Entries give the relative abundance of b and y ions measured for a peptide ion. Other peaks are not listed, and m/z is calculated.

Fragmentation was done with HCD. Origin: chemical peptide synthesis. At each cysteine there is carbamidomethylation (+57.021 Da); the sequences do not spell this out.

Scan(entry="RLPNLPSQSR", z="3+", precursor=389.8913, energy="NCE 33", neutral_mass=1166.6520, peaks=[
    (175.119, 35, "y1"),
    (184.126, 1, "b3++"),
    (241.148, 1, "b4++"),
    (262.151, 4, "y2"),
    (270.192, 27, "b2"),
    (287.651, 10, "y5++"),
    (346.216, 1, "b6++"),
    (367.245, 2, "b3"),
    (390.210, 18, "y3"),
    (477.242, 38, "y4"),
    (481.288, 100, "b4"),
    (574.294, 72, "y5"),
    (594.372, 7, "b5"),
    (687.378, 1, "y6")
])

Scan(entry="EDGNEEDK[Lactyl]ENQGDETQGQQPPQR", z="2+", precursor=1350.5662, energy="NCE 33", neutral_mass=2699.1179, peaks=[
    (175.119, 11, "y1"),
    (400.230, 11, "y3"),
    (497.283, 100, "y4"),
    (545.184, 4, "b5"),
    (625.342, 15, "y5"),
    (753.400, 5, "y6"),
    (810.422, 19, "y7"),
    (938.480, 10, "y8"),
    (1039.528, 9, "y9"),
    (1168.571, 14, "y10"),
    (1283.597, 5, "y11"),
    (1340.619, 25, "y12"),
    (1582.720, 9, "y14"),
    (1711.763, 4, "y15")
])

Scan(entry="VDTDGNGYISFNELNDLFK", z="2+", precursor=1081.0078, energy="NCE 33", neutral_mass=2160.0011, peaks=[
    (147.113, 12, "y1"),
    (215.103, 24, "b2"),
    (294.181, 19, "y2"),
    (316.150, 6, "b3"),
    (407.265, 13, "y3"),
    (431.177, 5, "b4"),
    (488.199, 3, "b5"),
    (522.292, 18, "y4"),
    (636.335, 28, "y5"),
    (749.419, 21, "y6"),
    (878.462, 12, "y7"),
    (992.505, 24, "y8"),
    (1139.573, 28, "y9"),
    (1226.605, 100, "y10"),
    (1339.689, 37, "y11"),
    (1502.753, 13, "y12"),
    (1559.774, 12, "y13")
])

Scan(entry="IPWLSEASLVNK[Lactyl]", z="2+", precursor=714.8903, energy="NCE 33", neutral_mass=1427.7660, peaks=[
    (211.144, 17, "b2"),
    (545.329, 6, "y4"),
    (703.398, 42, "y6"),
    (797.419, 43, "b7"),
    (832.441, 29, "y7"),
    (884.451, 37, "b8"),
    (919.473, 6, "y8"),
    (1032.557, 100, "y9")
])

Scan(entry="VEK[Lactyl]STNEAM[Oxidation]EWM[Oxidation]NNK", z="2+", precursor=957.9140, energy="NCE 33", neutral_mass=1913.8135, peaks=[
    (147.113, 32, "y1"),
    (229.118, 35, "b2"),
    (261.156, 14, "y2"),
    (375.199, 47, "y3"),
    (429.234, 100, "b3"),
    (522.234, 36, "y4"),
    (708.313, 28, "y5"),
    (837.356, 34, "y6"),
    (984.391, 20, "y7"),
    (1298.514, 20, "y10"),
    (1399.562, 17, "y11"),
    (1486.594, 22, "y12")
])

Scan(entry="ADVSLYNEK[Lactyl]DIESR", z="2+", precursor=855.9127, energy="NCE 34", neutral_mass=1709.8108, peaks=[
    (175.119, 21, "y1"),
    (187.071, 7, "b2"),
    (286.140, 15, "b3"),
    (373.172, 97, "b4"),
    (486.256, 9, "b5"),
    (604.278, 51, "b10++"),
    (649.319, 7, "b6"),
    (660.820, 32, "b11++"),
    (713.346, 13, "y11++"),
    (725.341, 100, "b12++"),
    (1207.548, 15, "b10"),
    (1320.632, 11, "b11"),
    (1449.674, 30, "b12")
])

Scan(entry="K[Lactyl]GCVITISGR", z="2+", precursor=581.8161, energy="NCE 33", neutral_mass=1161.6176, peaks=[
    (175.119, 7, "y1"),
    (232.140, 7, "y2"),
    (258.145, 36, "b2"),
    (319.172, 36, "y3"),
    (432.257, 21, "y4"),
    (481.758, 2, "y9++"),
    (533.304, 90, "y5"),
    (630.328, 1, "b5"),
    (646.388, 100, "y6"),
    (745.457, 56, "y7"),
    (962.509, 59, "y9")
])

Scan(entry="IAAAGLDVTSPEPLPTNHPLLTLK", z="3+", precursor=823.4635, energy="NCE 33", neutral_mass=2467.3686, peaks=[
    (147.113, 20, "y1"),
    (185.128, 57, "b2"),
    (256.166, 43, "b3"),
    (260.197, 8, "y2"),
    (327.203, 13, "b4"),
    (361.245, 11, "y3"),
    (384.224, 19, "b5"),
    (474.329, 4, "y4"),
    (497.308, 4, "b6"),
    (567.338, 44, "y10++"),
    (612.335, 10, "b7"),
    (623.880, 4, "y11++"),
    (672.406, 29, "y12++"),
    (684.465, 34, "y6"),
    (711.404, 8, "b8"),
    (785.454, 26, "y14++"),
    (821.524, 9, "y7"),
    (828.970, 16, "y15++"),
    (879.493, 10, "y16++"),
    (929.028, 4, "y17++"),
    (935.567, 9, "y8"),
    (986.541, 10, "y18++"),
    (1036.615, 5, "y9"),
    (1125.579, 4, "b12"),
    (1133.668, 100, "y10"),
    (1246.752, 8, "y11"),
    (1343.805, 53, "y12"),
    (1472.847, 4, "y13"),
    (1569.900, 33, "y14"),
    (1656.932, 5, "y15"),
    (1757.980, 3, "y16")
])

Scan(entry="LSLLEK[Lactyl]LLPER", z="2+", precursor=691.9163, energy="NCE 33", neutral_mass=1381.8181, peaks=[
    (175.119, 23, "y1"),
    (201.123, 18, "b2"),
    (304.162, 3, "y2"),
    (314.207, 22, "b3"),
    (401.214, 100, "y3"),
    (414.253, 2, "y6++"),
    (427.292, 8, "b4"),
    (514.298, 47, "y4"),
    (535.316, 1, "y8++"),
    (556.334, 11, "b5"),
    (627.382, 42, "y5"),
    (756.450, 8, "b6"),
    (827.499, 53, "y6"),
    (869.534, 3, "b7"),
    (956.541, 83, "y7"),
    (1069.625, 49, "y8"),
    (1182.709, 15, "y9"),
    (1269.741, 14, "y10")
])

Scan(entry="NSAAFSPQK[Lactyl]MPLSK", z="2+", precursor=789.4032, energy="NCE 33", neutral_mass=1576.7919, peaks=[
    (147.113, 86, "y1"),
    (202.082, 8, "b2"),
    (234.145, 100, "y2"),
    (273.119, 24, "b3"),
    (347.229, 32, "y3"),
    (444.282, 13, "y4"),
    (578.257, 9, "b6"),
    (1134.525, 8, "b10")
])

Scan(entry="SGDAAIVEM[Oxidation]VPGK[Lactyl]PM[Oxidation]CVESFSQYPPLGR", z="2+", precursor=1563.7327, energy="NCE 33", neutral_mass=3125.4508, peaks=[
    (175.119, 9, "y1"),
    (232.140, 10, "y2"),
    (331.125, 10, "b4"),
    (402.162, 22, "b5"),
    (442.277, 10, "y4"),
    (515.246, 10, "b6"),
    (539.330, 100, "y5"),
    (614.314, 6, "b7"),
    (702.393, 89, "y6")
])

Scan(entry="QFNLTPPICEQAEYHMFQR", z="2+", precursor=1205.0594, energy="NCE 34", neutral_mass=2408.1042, peaks=[
    (175.119, 100, "y1"),
    (276.134, 53, "b2"),
    (390.177, 50, "b3"),
    (806.356, 66, "y12++"),
    (903.409, 52, "y14++"),
    (1498.620, 42, "y11")
])